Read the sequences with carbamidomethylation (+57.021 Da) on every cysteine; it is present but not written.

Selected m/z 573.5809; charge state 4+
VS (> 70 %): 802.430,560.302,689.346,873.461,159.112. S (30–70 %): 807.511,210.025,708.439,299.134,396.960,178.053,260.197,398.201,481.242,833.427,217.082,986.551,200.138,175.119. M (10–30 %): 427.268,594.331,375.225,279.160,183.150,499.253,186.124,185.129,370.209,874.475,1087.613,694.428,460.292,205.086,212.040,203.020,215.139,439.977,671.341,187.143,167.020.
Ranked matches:
  IGKQPIAVPSNVTIALEGQDLK (prob. 99%)
Mods: none
Calculated monoisotopic mass: 2290.2896 Da
Precursor error: +2.1 ppm
Bonds covered: 11 of 21
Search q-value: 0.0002
Matched peaks: 802.43 [y_7]; 560.30 [y_5]; 689.35 [y_6]; 873.46 [y_8]; 807.51 [b_8]; 708.44 [b_7]; 299.13 [int PSN]; 260.20 [y_2]; 398.20 [int VPSN]; 986.55 [y_9]; 427.27 [b_4]; 375.23 [y_3]; 499.25 [int PSNVT]; 186.12 [int GK]; 185.13 [int IA]; 1087.61 [y_10]; 215.14 [int TI]; 671.34 [y_6-H2O]; 187.14 [int TI-CO]

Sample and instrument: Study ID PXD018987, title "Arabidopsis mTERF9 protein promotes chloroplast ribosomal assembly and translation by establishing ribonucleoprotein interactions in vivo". Species sampled: Arabidopsis thaliana. Protease for the digest: trypsin. Instrument: Q Exactive.